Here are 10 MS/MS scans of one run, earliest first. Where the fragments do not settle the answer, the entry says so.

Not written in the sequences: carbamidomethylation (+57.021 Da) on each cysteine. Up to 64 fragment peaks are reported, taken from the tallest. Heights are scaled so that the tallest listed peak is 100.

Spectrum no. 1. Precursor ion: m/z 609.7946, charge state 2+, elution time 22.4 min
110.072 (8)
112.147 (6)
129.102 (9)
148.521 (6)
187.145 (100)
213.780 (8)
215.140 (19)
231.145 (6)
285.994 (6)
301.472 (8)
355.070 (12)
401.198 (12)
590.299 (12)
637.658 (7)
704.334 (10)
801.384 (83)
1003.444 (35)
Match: TLSDPNTEANR selected as M+1
Posterior probability: 85%
Monoisotopic mass: 1216.5684 Da
Share of listed intensity explained: 78%
Bonds covered: 4 of 10
Order not fixed by the main ion series: T1-L2, S3-D4, T7-R11
Ions assigned: 187.145 -> a(2) | 801.384 -> y(7) | 1003.444 -> y(9) | 215.140 -> b(2) | 590.299 -> y(5) | 401.198 -> y(7)(2+) | 704.334 -> y(6)

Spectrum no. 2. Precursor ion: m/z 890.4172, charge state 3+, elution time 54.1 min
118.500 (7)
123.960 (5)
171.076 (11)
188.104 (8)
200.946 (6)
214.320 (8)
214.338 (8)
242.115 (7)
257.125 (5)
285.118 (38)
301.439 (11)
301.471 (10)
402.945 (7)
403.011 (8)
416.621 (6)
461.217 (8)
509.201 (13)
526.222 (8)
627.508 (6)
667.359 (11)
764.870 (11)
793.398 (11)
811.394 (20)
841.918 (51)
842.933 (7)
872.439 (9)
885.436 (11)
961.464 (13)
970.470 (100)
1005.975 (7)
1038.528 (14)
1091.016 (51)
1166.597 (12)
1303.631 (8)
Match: GFP[+15.9949]GNP[+15.9949]GAP[+15.9949]GSPGPAGHQGAVGSP[+15.9949]GPAGPR
Posterior probability: 30%
Ions assigned: 970.470 -> y(22)(2+) | 1091.016 -> y(25)(2+) | 841.918 -> y(19)(2+) | 285.118 -> int. P[+15.9949]GN | 811.394 -> y(9) | 1038.528 -> y(12) | 961.464 -> y(22)-H2O(2+) | 1166.597 -> y(13) | 764.870 -> y(17)(2+) | 793.398 -> y(18)(2+) | 667.359 -> y(7) | 885.436 -> y(20)(2+) | 171.076 -> int. P[+15.9949]G | 526.222 -> int. P[+15.9949]GNP[+15.9949]GA | 1303.631 -> y(14) | 1005.975 -> y(23)(2+) | 257.125 -> int. QGA

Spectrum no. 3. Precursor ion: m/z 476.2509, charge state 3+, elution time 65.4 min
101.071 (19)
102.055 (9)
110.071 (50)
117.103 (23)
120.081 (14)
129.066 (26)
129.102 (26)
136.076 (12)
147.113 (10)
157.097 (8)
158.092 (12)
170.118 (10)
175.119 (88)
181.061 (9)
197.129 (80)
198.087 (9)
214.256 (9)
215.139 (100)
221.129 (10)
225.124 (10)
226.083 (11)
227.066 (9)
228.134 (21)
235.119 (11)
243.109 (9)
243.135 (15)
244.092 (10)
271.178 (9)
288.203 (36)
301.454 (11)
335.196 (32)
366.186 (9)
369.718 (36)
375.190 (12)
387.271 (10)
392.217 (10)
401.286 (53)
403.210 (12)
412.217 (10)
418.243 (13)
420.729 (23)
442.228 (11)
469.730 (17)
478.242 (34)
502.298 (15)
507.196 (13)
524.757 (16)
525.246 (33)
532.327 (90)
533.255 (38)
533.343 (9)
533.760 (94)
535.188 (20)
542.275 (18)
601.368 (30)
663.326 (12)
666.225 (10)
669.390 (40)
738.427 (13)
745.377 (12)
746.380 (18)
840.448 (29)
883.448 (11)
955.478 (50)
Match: EIVQDGNHMIIR selected as M+2
Posterior probability: 99%
Monoisotopic mass: 1423.7242 Da
Share of listed intensity explained: 57%
Bonds covered: 10 of 11
Order not fixed by the main ion series: E1-I2
Ions assigned: 215.139 -> a(2) | 533.760 -> y(9)-NH3(2+) | 532.327 -> y(4) | 175.119 -> y(1) | 401.286 -> y(3) | 110.071 -> imm H | 955.478 -> y(8) | 669.390 -> y(5) | 288.203 -> y(2) | 478.242 -> y(8)(2+) | 335.196 -> y(5)(2+) | 840.448 -> y(7) | 420.729 -> y(7)(2+) | 228.134 -> int. VQ | 101.071 -> imm Q | 542.275 -> y(9)(2+) | 469.730 -> y(8)-NH3(2+) | 243.135 -> b(2) | 158.092 -> y(1)-NH3 | 225.124 -> b(2)-H2O | 412.217 -> y(7)-NH3(2+) | 392.217 -> y(6)(2+) | 244.092 -> int. QD | 271.178 -> y(2)-NH3 | 102.055 -> a(1)

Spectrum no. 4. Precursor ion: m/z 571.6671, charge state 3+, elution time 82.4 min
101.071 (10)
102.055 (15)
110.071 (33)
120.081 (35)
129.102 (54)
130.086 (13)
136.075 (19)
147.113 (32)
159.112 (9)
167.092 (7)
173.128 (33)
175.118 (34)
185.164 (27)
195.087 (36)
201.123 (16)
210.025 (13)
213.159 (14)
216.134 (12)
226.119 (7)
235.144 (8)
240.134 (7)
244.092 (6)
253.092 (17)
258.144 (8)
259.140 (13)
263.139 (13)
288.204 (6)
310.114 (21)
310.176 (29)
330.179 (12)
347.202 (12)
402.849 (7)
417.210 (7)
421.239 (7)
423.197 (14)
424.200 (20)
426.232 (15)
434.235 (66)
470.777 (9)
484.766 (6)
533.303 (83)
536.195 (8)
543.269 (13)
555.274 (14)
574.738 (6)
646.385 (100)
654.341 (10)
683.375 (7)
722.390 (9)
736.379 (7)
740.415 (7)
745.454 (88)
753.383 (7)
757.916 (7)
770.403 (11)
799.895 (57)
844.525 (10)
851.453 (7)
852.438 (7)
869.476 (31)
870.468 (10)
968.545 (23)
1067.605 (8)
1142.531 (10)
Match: VSKPTLNEVVIVSATR
Posterior probability: 90%
Monoisotopic mass: 1711.9832 Da
Share of listed intensity explained: 51%
Bonds covered: 7 of 15
Order not fixed by the main ion series: V1-E8, A14-T15
Ions assigned: 646.385 -> y(6) | 745.454 -> y(7) | 533.303 -> y(5) | 434.235 -> y(4) | 175.118 -> y(1) | 869.476 -> b(8) | 185.164 -> int. VI-CO | 968.545 -> b(9) | 426.232 -> b(8)-H2O(2+) | 102.055 -> imm E | 213.159 -> int. VI | 555.274 -> int. PTLNE | 259.140 -> y(2)-NH3 | 330.179 -> y(3)-NH3 | 347.202 -> y(3) | 216.134 -> int. SK | 844.525 -> y(8) | 654.341 -> int. PTLNEV | 159.112 -> a(2) | 258.144 -> int. VSA | 1067.605 -> b(10) | 852.438 -> b(8)-NH3 | 240.134 -> int. VSA-H2O | 417.210 -> y(4)-NH3 | 851.453 -> b(8)-H2O | 244.092 -> int. NE

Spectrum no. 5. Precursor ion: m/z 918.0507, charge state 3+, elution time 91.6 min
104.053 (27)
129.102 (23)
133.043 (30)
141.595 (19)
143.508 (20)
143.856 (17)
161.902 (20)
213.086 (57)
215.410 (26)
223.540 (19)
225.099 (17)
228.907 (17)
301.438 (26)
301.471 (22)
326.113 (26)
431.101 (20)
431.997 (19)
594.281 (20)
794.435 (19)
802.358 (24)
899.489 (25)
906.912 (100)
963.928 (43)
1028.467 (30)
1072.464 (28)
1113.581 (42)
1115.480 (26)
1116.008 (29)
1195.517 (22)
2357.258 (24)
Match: ETMCSSENPIMSQCFDRSELSDK selected as M+1
Posterior probability: 60%
Ions assigned: 906.912 -> y(15)(2+) | 213.086 -> b(2)-H2O | 963.928 -> y(16)(2+) | 133.043 -> imm C(cam) | 1028.467 -> y(17)(2+) | 104.053 -> imm M | 1115.480 -> y(19)(2+) | 129.102 -> y(1)-H2O | 1195.517 -> y(20)(2+)

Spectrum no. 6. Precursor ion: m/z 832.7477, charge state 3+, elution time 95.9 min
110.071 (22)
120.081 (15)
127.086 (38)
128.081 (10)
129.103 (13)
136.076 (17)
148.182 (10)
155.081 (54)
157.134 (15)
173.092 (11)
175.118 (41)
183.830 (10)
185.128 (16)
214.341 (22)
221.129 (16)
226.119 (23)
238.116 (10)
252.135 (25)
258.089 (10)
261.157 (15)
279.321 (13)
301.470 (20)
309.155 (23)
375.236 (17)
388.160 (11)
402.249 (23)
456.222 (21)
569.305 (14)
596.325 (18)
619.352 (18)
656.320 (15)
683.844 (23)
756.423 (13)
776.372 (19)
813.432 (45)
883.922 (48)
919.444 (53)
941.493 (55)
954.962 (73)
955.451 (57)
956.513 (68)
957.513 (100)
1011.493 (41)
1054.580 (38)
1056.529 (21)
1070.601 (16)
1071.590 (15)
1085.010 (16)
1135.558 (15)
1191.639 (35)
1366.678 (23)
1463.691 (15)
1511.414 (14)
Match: GPATFLAASQACEHLQGHLMTVR selected as M+1
Posterior probability: 99%
Monoisotopic mass: 2494.2209 Da
Share of listed intensity explained: 58%
Bonds covered: 15 of 22
Order not fixed by the main ion series: G1-P2, T4-F5, S9-Q10, A11-E13, L19-M20, T21-V22
Ions assigned: 954.962 -> y(17)(2+) | 941.493 -> y(8) | 155.081 -> b(2) | 919.444 -> y(16)(2+) | 883.922 -> y(15)(2+) | 813.432 -> y(7) | 1011.493 -> y(18)(2+) | 175.118 -> y(1) | 127.086 -> a(2) | 1054.580 -> y(9) | 1191.639 -> y(10) | 226.119 -> b(3) | 309.155 -> b(4)-H2O | 110.071 -> imm H | 456.222 -> b(5)-H2O | 776.372 -> y(13)(2+) | 619.352 -> y(5) | 596.325 -> y(10)(2+) | 375.236 -> y(3) | 185.128 -> int. LA | 157.134 -> int. LA-CO | 261.157 -> int. FL | 1135.558 -> y(20)(2+) | 1463.691 -> y(12)-NH3 | 120.081 -> imm F | 569.305 -> b(6)-H2O | 756.423 -> y(6) | 173.092 -> int. AT

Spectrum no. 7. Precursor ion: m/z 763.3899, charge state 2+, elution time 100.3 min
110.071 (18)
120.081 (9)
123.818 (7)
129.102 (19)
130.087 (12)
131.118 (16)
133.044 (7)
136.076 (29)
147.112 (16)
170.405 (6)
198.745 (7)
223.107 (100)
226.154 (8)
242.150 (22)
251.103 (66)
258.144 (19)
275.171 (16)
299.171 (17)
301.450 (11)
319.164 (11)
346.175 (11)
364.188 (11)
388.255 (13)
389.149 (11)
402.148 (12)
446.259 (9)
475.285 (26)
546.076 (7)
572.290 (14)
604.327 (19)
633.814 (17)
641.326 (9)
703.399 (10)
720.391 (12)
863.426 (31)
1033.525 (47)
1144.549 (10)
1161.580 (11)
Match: SYLQGLCVESLQK selected as M+1
Posterior probability: 99%
Monoisotopic mass: 1523.7654 Da
Share of listed intensity explained: 77%
Bonds covered: 10 of 12
Order not fixed by the main ion series: S1-Y2, G5-L6
Ions assigned: 223.107 -> a(2) | 251.103 -> b(2) | 1033.525 -> y(9) | 863.426 -> y(7) | 136.076 -> imm Y | 475.285 -> y(4) | 242.150 -> int. LQ | 129.102 -> y(1)-H2O | 604.327 -> y(5) | 258.144 -> y(2)-NH3 | 299.171 -> int. LQG | 147.112 -> y(1) | 275.171 -> y(2) | 572.290 -> y(10)-H2O(2+) | 388.255 -> y(3) | 130.087 -> y(1)-NH3 | 1161.580 -> y(10) | 389.149 -> int. CVE | 346.175 -> b(3)-H2O | 364.188 -> b(3) | 1144.549 -> y(10)-NH3 | 703.399 -> y(6) | 133.044 -> imm C(cam)

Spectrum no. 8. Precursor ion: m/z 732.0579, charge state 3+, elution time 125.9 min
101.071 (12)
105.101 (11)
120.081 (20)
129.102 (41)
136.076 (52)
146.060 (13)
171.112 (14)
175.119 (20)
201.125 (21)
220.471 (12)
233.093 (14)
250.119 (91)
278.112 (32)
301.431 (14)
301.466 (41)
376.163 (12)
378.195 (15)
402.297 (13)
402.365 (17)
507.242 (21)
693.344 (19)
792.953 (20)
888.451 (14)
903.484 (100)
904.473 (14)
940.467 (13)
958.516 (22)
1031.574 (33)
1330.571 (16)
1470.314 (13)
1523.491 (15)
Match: NYSMIVNNLLKPISVEGSSK selected as M+1
Posterior probability: 90%
Monoisotopic mass: 2192.1511 Da
Share of listed intensity explained: 61%
Bonds covered: 7 of 19
Order not fixed by the main ion series: N1-Y2, S3-I5, V6-L10, P12-I13, S14-V15, G17-K20
Ions assigned: 903.484 -> y(9) | 250.119 -> a(2) | 136.076 -> imm Y | 129.102 -> y(1)-H2O | 1031.574 -> y(10) | 278.112 -> b(2) | 958.516 -> y(18)(2+) | 507.242 -> y(5) | 201.125 -> int. IS | 792.953 -> y(15)(2+) | 693.344 -> y(7) | 378.195 -> y(4)

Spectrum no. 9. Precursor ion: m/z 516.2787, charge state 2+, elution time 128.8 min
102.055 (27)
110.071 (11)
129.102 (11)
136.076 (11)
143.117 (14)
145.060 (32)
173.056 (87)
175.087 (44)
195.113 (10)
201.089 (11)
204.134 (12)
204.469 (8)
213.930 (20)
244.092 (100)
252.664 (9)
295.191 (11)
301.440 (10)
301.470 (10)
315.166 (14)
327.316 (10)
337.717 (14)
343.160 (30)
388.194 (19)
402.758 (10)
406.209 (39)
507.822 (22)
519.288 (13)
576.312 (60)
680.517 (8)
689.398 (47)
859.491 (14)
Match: unknown

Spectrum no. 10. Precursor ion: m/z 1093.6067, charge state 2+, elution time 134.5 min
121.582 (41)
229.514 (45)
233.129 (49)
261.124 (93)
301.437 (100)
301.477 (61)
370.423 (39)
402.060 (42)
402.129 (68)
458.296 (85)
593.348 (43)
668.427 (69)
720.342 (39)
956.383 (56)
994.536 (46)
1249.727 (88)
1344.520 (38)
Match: VVPYFTQTPHSFLPLPTIK selected as M+1
Posterior probability: 55%
Ions assigned: 1249.727 -> y(11) | 458.296 -> y(4) | 668.427 -> y(6)

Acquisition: Organism(s): Sus scrofa domesticus. The proteins had been digested by trypsin. Acquisition details: instrument Q Exactive HF, fragmentation HCD.